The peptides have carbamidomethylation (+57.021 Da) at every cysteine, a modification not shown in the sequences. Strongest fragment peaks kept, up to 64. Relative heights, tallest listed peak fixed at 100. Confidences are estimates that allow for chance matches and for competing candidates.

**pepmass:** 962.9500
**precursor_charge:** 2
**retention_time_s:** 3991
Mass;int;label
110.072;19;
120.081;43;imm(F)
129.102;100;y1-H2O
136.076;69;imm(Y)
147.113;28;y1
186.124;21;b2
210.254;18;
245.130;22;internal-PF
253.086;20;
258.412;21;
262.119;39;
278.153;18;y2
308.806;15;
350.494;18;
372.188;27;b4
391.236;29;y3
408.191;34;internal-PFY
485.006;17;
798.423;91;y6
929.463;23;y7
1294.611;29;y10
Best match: GKDAMQSFMMPFYLMK, probability 99%
Mods: none | Molecular formula: C87H133N19O22S4 | Cleavages seen: 8 of 15 | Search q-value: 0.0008 | Taxon: Homo sapiens | Precursor neutral mass: 1923.885 Da | Residues whose order the peaks leave open: G1-K2, D3-A4, M5-Q6, S7-M9, P11-Y13

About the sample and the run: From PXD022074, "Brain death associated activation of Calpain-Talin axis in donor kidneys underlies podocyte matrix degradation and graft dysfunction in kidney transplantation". The sample under study is from Homo sapiens. Sample conditions: run type: fraction series; material: kidney cortex biopsy, pooled; fraction: gel slice 16. The proteins underwent trypsin digestion. Analysis was carried out on Q Exactive HF.